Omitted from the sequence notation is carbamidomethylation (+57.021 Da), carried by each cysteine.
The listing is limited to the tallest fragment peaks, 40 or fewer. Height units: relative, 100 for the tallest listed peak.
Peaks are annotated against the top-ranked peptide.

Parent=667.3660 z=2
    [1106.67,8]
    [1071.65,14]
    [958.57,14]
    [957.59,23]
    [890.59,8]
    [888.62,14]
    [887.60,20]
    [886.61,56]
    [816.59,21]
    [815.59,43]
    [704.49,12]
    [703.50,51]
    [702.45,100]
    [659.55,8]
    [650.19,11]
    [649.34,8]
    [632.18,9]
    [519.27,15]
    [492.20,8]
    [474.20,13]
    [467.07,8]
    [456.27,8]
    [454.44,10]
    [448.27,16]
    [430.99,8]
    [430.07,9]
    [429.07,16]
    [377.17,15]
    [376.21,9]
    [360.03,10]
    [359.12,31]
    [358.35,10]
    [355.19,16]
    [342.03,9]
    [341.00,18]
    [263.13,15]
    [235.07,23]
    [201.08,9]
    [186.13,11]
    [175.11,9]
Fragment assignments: [(175.11, "y1+"), (492.20, "y4+"), (702.45, "y6+"), (815.59, "y7+"), (886.61, "y8+"), (957.59, "y9+"), (1071.65, "y10+"), (263.13, "b2+"), (377.17, "b3+"), (448.27, "b4+"), (519.27, "b5+"), (359.12, "b3-H2O+"), (235.07, "a2+"), (360.03, "b3-H2O+ isotope"), (703.50, "y6+ isotope"), (816.59, "y7+ isotope"), (887.60, "y8+ isotope"), (958.57, "y9+ isotope")]
Proposed sequence: DFNAALPLFGLR (0.99)
Calculated mass: 1332.7190 Da; Error: -1.2 ppm; Matched intensity: 68%; Termini: one end was not made by the enzyme; Order taken from the database: D1-F2, P7-L8, F9-L11

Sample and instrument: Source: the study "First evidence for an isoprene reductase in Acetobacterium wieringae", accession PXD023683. Sample conditions: organism: enrichment culture (Acetobacterium wieringae and Comamonas sp.); material: cells; medium: H2/bicarbonate minimal medium; treatment: isoprene; time: 10 days. Proteolysis was carried out with trypsin. Fragment spectra were generated by HCD and measured on Orbitrap Fusion Lumos. Fragment tolerance: 0.5 m/z.